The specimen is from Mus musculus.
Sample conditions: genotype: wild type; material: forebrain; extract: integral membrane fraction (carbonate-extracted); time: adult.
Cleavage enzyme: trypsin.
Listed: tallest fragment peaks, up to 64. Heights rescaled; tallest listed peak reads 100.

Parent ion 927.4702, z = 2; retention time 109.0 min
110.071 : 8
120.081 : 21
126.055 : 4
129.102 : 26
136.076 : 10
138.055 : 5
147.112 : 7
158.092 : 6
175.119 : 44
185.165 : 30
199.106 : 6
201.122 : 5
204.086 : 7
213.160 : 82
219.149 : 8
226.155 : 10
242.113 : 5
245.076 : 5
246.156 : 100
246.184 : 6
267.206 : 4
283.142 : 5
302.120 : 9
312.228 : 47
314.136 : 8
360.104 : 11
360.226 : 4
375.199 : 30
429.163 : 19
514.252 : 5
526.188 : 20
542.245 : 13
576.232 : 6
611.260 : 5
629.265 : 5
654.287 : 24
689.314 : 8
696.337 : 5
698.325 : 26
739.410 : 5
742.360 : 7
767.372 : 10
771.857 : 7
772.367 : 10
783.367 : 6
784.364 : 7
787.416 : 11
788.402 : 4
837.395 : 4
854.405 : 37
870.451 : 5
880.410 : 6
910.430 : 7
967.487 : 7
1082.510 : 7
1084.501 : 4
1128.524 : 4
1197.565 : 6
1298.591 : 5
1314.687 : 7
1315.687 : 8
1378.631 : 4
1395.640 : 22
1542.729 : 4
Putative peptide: LVVFPTDDISLKC(triox)EAR
Confidence: 90%
Modified residues: trioxidation on C13
Monoisotopic mass: 1852.9241 Da
Mass error: +1.0 ppm
Backbone bonds with an ion: 13 of 15
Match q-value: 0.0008
Residues whose order the peaks leave open: L1-V2, T6-D7
What each peak is: 246.156 -> y2 | 213.160 -> b2 | 312.228 -> b3 | 175.119 -> y1 | 854.405 -> y7 | 185.165 -> a2 | 375.199 -> y3 | 698.325 -> y12^2+ | 654.287 -> y5 | 1395.640 -> y12 | 120.081 -> imm(F) | 526.188 -> y4 | 429.163 -> int(PTDD) | 542.245 -> int(PTDDI) | 767.372 -> y6 | 314.136 -> int(PTD) | 689.314 -> y12-H2O^2+ | 967.487 -> y8 | 771.857 -> y13^2+ | 1082.510 -> y9 | 199.106 -> int(PT) | 158.092 -> y1-NH3 | 201.122 -> int(IS) | 1298.591 -> y11